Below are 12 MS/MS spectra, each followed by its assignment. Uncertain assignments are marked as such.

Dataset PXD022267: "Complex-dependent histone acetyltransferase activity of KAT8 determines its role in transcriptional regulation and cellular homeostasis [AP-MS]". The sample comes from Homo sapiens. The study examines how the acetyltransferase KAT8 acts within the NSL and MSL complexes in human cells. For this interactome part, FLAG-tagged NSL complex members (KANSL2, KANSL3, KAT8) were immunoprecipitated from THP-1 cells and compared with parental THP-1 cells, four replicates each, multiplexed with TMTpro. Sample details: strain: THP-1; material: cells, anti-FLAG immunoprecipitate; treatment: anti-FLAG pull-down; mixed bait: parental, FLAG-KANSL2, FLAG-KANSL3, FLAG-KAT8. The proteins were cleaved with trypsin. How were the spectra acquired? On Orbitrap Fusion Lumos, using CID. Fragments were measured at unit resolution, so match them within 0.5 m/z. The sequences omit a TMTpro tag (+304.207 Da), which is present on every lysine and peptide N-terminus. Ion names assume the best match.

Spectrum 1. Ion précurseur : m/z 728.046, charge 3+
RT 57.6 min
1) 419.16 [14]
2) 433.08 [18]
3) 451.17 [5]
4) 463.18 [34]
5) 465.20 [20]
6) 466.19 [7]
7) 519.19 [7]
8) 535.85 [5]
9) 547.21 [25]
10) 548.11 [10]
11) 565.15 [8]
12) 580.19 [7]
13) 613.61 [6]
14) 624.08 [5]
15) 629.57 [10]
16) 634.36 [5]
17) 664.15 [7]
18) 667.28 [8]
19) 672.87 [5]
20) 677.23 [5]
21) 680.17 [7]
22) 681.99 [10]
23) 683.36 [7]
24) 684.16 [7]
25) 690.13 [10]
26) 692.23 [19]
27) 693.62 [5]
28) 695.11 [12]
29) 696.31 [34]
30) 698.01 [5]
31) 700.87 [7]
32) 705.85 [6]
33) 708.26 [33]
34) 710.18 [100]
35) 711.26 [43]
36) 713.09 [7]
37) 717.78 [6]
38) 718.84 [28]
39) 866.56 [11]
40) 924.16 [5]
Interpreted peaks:
451.17	y1
463.18	y5 2+
708.26	y3
866.56	b14 2+
Proposed peptide: HEGTGQSSGITDQEK - 0.95
Calculated mass: 2181.1159 Da
Precursor neutral mass: 2181.116 Da

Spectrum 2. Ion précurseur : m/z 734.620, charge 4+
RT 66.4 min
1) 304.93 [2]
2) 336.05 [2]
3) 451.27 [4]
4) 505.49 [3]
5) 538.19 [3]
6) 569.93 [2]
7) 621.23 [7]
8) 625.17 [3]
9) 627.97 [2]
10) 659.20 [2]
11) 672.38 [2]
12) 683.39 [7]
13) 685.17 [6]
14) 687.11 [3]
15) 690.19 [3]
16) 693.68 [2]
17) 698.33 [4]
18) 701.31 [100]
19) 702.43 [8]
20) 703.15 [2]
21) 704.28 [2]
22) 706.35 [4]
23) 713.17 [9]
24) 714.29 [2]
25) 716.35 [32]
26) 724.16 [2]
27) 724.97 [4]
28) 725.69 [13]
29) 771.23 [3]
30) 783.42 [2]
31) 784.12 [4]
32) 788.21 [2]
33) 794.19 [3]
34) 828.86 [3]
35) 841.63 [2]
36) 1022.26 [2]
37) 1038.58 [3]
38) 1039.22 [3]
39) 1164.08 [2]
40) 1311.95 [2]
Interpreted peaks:
451.27	y1
538.19	y2
625.17	y3
627.97	b9 2+
685.17	b10 2+
784.12	y11 2+
1039.22	b16 2+
Proposed peptide: AHPAAEEEDDPDRPIEFSSSK - 0.90
Calculated mass: 2934.4492 Da
Precursor neutral mass: 2934.451 Da

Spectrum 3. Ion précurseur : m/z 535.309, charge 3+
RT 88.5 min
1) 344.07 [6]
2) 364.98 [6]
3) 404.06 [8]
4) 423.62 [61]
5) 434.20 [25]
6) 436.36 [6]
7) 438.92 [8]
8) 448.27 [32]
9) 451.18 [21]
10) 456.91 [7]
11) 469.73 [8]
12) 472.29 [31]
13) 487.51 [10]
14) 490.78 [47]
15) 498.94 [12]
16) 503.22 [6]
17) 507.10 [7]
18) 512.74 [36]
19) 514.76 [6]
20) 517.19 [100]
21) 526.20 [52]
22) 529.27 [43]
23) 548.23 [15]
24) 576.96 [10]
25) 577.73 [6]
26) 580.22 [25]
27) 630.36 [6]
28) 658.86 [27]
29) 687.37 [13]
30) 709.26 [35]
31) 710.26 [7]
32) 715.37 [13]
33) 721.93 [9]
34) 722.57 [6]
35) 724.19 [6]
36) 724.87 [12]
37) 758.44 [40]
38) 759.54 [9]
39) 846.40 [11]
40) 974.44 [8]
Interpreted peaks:
448.27	b5 2+
472.29	y8 2+
503.22	b6-H2O 2+
512.74	b6 2+
548.23	b2
658.86	b9 2+
709.26	y6
710.26	y6 13C
715.37	b10 2+
Proposed peptide: DQLFSQPPVLR - 0.60
Precursor neutral mass: 1602.905 Da

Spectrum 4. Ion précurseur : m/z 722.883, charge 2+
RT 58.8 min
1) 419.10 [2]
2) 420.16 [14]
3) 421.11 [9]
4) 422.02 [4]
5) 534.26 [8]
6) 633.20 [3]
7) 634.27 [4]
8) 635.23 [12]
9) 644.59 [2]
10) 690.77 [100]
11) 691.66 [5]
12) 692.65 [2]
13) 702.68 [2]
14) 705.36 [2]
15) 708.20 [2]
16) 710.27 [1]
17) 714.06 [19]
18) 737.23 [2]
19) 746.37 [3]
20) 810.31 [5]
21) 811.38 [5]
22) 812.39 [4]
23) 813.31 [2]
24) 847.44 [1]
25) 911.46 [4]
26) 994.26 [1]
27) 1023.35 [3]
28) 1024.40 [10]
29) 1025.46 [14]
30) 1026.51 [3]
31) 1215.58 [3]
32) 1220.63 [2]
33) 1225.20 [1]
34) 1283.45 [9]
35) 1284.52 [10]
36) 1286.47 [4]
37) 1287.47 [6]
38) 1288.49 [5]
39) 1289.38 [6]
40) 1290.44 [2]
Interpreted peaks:
419.10	b1
534.26	b2
635.23	y3
714.06	precursor-H2O 2+
746.37	y4-H2O
810.31	b4
911.46	y5
Proposed peptide: NDM(ox)EPSK - 0.90
Calculated mass: 1443.7525 Da
Precursor neutral mass: 1443.751 Da

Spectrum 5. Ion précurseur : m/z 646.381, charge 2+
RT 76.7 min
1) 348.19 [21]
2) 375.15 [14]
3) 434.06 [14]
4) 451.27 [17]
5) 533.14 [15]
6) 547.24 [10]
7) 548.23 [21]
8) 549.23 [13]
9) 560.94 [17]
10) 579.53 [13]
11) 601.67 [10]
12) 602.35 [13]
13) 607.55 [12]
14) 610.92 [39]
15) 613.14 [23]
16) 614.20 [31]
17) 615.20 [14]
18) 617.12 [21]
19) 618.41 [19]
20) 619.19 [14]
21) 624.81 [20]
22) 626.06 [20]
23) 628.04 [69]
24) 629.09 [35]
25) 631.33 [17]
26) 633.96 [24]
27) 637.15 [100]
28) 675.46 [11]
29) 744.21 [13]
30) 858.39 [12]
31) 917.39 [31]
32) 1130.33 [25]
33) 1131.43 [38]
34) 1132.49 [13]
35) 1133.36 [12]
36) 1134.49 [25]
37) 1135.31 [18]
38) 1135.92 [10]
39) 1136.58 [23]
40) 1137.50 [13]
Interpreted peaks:
375.15	y3
434.06	b1
547.24	b2
617.12	y5
637.15	precursor-H2O 2+
675.46	b3
858.39	y7
917.39	b5
Proposed peptide: EIQLESLR - 0.85
Calculated mass: 1290.7468 Da
Precursor neutral mass: 1290.747 Da

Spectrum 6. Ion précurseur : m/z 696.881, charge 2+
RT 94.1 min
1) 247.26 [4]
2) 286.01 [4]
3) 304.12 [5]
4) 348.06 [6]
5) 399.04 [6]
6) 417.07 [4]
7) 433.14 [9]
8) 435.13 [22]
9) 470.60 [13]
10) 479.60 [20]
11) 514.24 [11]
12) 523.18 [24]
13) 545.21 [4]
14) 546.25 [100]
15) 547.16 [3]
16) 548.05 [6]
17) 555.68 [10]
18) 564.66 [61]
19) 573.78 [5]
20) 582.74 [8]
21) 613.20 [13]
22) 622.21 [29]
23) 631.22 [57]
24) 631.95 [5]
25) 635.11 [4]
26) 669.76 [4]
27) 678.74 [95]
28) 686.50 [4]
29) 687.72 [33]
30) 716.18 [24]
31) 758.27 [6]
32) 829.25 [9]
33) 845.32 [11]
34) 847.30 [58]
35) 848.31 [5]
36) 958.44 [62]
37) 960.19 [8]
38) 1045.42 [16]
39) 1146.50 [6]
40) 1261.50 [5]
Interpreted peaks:
348.06	y3
417.07	y4-H2O
433.14	b1
435.13	y4
546.25	b2
547.16	b2 13C
548.05	y5
635.11	y6
687.72	precursor-H2O 2+
758.27	b4
829.25	y8-H2O
845.32	b5
847.30	y8
848.31	y8 13C
958.44	b6
960.19	y9
1045.42	b7
1146.50	b8
1261.50	b9
Proposed peptide: QIPDSLSTDL - 0.99
Calculated mass: 1391.7469 Da
Precursor neutral mass: 1391.747 Da

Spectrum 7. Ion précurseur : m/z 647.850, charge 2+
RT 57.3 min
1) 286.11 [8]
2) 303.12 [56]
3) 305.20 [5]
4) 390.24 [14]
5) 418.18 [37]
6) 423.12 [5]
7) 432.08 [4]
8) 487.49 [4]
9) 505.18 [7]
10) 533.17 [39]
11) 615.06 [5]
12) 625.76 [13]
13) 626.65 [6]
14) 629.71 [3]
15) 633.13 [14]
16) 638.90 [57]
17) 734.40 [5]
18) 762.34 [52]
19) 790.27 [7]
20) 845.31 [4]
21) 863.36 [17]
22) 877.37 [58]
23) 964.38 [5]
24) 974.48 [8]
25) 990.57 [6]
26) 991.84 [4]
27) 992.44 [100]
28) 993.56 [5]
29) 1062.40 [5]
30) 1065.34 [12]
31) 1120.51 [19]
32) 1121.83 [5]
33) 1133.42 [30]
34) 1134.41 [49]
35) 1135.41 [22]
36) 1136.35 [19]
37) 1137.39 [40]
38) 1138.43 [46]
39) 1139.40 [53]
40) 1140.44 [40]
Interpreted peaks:
286.11	y2-NH3
303.12	y2
390.24	a1
418.18	b1
432.08	y3
505.18	b2
533.17	y4
633.13	b3
638.90	precursor-H2O 2+
734.40	a4
762.34	b4
790.27	y6
845.31	b5-H2O
863.36	b5
877.37	y7
964.38	a6
974.48	b6-H2O
992.44	b6
993.56	b6 13C
1120.51	b7
Proposed peptide: ISQETEQR - 0.99
Calculated mass: 1293.6849 Da
Precursor neutral mass: 1293.685 Da

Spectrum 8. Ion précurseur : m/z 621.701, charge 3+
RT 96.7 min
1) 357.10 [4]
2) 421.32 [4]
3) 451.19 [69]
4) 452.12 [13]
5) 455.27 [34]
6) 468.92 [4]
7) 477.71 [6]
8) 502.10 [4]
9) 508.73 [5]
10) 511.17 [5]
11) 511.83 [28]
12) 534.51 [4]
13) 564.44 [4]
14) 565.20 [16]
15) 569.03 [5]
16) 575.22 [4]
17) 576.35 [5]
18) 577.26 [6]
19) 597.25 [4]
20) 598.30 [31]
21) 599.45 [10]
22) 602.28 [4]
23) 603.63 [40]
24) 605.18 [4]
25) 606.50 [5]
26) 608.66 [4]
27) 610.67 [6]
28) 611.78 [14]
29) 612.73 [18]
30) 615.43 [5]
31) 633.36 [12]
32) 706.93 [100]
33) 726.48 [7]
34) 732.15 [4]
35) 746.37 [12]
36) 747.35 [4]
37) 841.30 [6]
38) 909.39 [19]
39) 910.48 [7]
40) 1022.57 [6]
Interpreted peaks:
421.32	y4 2+
451.19	y1
452.12	y1 13C
455.27	b5 2+
477.71	y5 2+
511.83	b6 2+
598.30	y2
599.45	y2 13C
633.36	b3 or b8 2+
706.93	b9 2+
726.48	y3
746.37	b4
747.35	b4 13C
841.30	y4
909.39	b5
910.48	b5 13C
1022.57	b6
Proposed peptide: LQSLYIDQFK - 0.99
Calculated mass: 1862.0799 Da
Precursor neutral mass: 1862.081 Da

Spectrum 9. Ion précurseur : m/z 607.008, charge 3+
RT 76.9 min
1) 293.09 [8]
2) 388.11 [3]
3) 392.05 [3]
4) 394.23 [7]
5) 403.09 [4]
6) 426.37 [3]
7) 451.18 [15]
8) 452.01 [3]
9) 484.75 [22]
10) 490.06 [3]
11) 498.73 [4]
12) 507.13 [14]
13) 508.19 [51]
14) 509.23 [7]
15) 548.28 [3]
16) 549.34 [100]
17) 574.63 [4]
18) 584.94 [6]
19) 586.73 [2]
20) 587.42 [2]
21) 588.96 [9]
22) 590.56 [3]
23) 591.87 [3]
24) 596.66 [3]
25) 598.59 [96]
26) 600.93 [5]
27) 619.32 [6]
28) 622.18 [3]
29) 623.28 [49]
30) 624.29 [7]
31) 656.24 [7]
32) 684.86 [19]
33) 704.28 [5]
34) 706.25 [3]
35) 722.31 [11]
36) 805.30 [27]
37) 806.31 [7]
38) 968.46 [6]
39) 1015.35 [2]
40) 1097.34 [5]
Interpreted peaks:
392.05	b1
394.23	b5-H2O 2+
403.09	b5 2+
426.37	y5 2+
451.18	y1
452.01	y1 13C
484.75	b6 2+
498.73	y6-H2O 2+
508.19	y2
509.23	y2 13C
548.28	y7-H2O 2+
549.34	b7 2+
598.59	b8 2+
619.32	b3
623.28	y3
624.29	y3 13C
656.24	b9 2+
684.86	b10 2+
704.28	y4-H2O
706.25	b4
722.31	y4
805.30	b5
806.31	b5 13C
968.46	b6
1097.34	b7
Proposed peptide: SNISVYEVDGK - 0.99
Calculated mass: 1818.0020 Da
Precursor neutral mass: 1818.002 Da

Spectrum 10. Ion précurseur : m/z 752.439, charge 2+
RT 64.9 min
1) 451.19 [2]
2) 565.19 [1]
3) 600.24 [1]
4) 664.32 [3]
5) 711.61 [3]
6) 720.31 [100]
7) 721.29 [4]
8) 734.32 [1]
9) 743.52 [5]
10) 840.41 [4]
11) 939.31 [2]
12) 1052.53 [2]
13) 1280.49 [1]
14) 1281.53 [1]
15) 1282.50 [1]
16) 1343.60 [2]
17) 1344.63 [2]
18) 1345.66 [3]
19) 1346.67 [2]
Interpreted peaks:
451.19	y1
664.32	b3
743.52	precursor-H2O 2+
840.41	y5
1052.53	y7
Proposed peptide: M(ox)LVSSNTK - 0.90
Calculated mass: 1502.8624 Da
Precursor neutral mass: 1502.863 Da

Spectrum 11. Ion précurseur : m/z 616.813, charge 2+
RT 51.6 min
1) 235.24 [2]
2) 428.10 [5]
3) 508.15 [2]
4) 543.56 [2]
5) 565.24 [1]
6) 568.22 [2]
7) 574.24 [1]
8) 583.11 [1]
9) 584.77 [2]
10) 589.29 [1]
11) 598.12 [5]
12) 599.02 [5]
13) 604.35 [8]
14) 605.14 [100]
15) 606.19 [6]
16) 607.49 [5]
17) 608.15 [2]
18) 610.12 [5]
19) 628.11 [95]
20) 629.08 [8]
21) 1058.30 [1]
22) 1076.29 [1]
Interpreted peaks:
605.14	b3
606.19	b3 13C
610.12	y6-H2O
628.11	y6
629.08	y6 13C
1058.30	b8
Proposed peptide: GQDPPSGDR - 0.85
Calculated mass: 1231.6118 Da
Precursor neutral mass: 1231.611 Da

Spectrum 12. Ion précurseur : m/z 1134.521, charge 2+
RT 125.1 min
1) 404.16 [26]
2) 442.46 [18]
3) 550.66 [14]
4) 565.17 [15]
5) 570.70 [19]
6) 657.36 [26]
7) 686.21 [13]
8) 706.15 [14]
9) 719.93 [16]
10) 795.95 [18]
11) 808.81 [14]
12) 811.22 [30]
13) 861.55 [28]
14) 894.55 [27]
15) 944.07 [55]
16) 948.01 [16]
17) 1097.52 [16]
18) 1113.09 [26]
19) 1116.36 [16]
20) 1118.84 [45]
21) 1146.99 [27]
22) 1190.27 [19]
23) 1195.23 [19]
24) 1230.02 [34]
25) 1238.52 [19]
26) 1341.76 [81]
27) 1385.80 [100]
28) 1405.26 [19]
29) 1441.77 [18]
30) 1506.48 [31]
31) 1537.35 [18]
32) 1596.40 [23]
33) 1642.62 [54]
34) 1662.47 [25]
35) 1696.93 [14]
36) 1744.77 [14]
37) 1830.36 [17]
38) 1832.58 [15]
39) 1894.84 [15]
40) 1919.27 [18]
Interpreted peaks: -
Proposed peptide: not identified
Precursor neutral mass: 2267.027 Da